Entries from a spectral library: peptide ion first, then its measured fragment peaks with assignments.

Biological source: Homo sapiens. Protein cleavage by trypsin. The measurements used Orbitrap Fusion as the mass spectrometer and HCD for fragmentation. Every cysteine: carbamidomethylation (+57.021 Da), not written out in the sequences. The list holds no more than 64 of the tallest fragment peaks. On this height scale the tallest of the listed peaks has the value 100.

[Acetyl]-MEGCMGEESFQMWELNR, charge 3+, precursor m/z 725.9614
    (111.721, 6.0)
    (120.081, 39.2) "F immonium"
    (126.519, 7.0)
    (136.075, 17.1)
    (136.629, 7.7)
    (138.067, 7.5)
    (146.063, 15.3) "a1"
    (159.091, 18.2) "W immonium"
    (172.405, 9.4)
    (173.407, 87.9)
    (173.416, 100.0)
    (174.058, 20.5) "b1"
    (175.118, 17.3) "y1"
    (198.994, 8.6)
    (201.123, 15.1)
    (229.117, 12.5)
    (236.499, 10.6)
    (248.167, 9.8)
    (261.157, 10.7)
    (263.530, 9.7)
    (270.383, 9.5)
    (289.161, 15.0) "y2"
    (333.819, 10.5)
    (338.957, 10.2)
    (349.102, 11.4)
    (402.245, 17.7) "y3"
    (429.141, 14.6)
    (473.280, 11.8)
    (488.705, 11.2)
    (531.287, 33.9) "y4"
    (538.195, 11.4)
    (666.798, 80.8)
    (673.950, 29.3)
    (684.803, 29.3)
    (686.789, 26.0)
    (689.871, 13.2)
    (689.982, 20.1)
    (702.818, 34.8)
    (717.366, 71.4) "y5"
    (723.379, 15.4)
    (787.361, 16.2)
    (827.403, 12.7)
    (848.405, 56.8) "y6"
    (853.405, 9.9)
    (895.427, 13.4)
    (896.431, 18.1)
    (908.504, 14.8)
    (918.918, 11.6)
    (955.496, 12.2)
    (966.457, 16.0)
    (976.456, 25.5) "y7"
    (1070.517, 13.3)
    (1110.584, 15.6)
    (1113.042, 13.6)
    (1192.567, 11.7)
    (1210.557, 14.9) "y9"
    (1339.590, 14.3)
    (1526.656, 17.5)
    (1633.853, 13.7)
Confidence: 99%